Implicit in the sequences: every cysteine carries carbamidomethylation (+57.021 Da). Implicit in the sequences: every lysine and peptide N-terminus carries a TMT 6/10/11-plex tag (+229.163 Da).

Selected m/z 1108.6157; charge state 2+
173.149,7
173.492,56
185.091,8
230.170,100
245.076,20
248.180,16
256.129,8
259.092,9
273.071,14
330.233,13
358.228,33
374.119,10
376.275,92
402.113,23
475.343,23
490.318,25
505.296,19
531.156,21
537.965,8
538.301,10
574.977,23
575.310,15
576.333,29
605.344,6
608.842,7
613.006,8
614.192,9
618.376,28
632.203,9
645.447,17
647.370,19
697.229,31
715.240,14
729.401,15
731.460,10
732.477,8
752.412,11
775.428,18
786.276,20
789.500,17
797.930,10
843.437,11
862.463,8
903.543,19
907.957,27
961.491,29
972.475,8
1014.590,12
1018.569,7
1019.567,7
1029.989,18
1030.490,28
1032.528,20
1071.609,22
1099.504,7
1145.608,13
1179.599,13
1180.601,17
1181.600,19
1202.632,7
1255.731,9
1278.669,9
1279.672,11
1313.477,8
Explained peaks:
230.170: intact tag
330.233: a1
358.228: b1
376.275: y1
490.318: y2
505.296: b2
576.333: b3
618.376: y3
647.370: b4
731.460: y4
775.428: b5
961.491: b7
1014.590: y6
1032.528: b8
1071.609: y7
1145.608: b9
1202.632: b10
1255.731: y9
Interpretation: QFAAQAN(+0.98)AIGPWIQNK - 98%
Modified residues: deamidation on N7
Chemical formula: C96[13C]8H160N24[15N]2O27
Theoretical neutral mass: 2215.2155 Da
Mass error: +0.6 ppm
Matched intensity: 43%
Taxon: Sus scrofa

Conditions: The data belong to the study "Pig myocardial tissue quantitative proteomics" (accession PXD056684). Species sampled: Sus scrofa domesticus. Experimental condition: strain: Large White; material: myocardial tissue. Digestion protease: trypsin. Setup: Orbitrap Fusion, HCD.